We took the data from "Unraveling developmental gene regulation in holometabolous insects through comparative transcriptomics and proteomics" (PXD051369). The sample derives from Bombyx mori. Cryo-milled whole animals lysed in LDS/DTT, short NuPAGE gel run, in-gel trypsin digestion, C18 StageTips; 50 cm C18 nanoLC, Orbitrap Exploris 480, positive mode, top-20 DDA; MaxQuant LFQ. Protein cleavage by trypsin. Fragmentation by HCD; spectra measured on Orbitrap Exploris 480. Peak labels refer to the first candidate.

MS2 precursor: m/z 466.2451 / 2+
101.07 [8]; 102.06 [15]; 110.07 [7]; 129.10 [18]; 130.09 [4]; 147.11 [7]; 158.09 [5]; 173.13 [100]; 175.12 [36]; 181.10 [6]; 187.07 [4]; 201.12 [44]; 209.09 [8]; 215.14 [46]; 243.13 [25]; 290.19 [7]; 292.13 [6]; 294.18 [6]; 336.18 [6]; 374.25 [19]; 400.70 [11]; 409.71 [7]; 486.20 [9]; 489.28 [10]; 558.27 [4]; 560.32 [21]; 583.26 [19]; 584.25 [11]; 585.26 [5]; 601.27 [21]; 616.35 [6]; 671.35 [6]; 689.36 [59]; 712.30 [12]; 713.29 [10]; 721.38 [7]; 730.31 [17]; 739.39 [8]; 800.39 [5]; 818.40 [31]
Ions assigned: 175.12 (y1) | 374.25 (y3) | 489.28 (y4) | 560.32 (y5) | 689.36 (y6) | 818.40 (y7) | 243.13 (b2) | 158.09 (y1-NH3) | 671.35 (y6-H2O) | 336.18 (y6-H2O++) | 800.39 (y7-H2O) | 400.70 (y7-H2O++) | 215.14 (a2) | 187.07 (int AD) | 102.06 (Imm-E)
Rank 1: LEEADAKR
Confidence: secure
Other contenders: none in contention
Modified residues: none; Calculated monoisotopic mass: 930.4771 Da; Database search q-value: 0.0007; From protein: Clathrin heavy chain (100233163, B7XFU6); Protein's organism: Bombyx mori; Neutral mass: 930.476 Da